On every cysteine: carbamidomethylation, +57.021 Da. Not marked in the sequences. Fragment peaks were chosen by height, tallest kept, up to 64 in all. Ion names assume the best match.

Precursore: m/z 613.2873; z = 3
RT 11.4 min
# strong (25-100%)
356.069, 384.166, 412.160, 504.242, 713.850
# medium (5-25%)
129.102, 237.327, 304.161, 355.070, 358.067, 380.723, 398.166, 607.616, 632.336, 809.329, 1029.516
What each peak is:
mz,ion
304.161,y2 +ER
504.242,y4 +AE
632.336,y5 +K
380.723,y6(2+) +K
1029.516,y9 +PGD
713.850,y13(2+)
412.160,b3 +[Gln->pyro-Glu]-QYH
809.329,b7
384.166,a3
607.616,parent-17(3+)
398.166,int(PDAN)
Candidates, best first:
#1 [Gln->pyro-Glu]-QYHPDANPGDKKAEER - strong
Formula: C78H116N24O28
Calculated mass: 1836.8391 Da
Matched intensity: 81%
Backbone bonds with an ion: 6 of 15
Species: Caulobacter vibrioides
Neutral mass: 1836.840 Da
Order taken from the database: Q1-H3, P4-N7, P8-D10, A13-E14, E15-R16

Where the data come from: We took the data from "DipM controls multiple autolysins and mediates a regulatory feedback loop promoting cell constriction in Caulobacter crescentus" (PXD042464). The material is from Caulobacter vibrioides. Experimental condition: strain: NA1000 derivative; material: cells; extract: anti-FLAG co-immunoprecipitation after formaldehyde crosslinking. Cleavage enzyme: trypsin. Acquisition: HCD on Q Exactive Plus.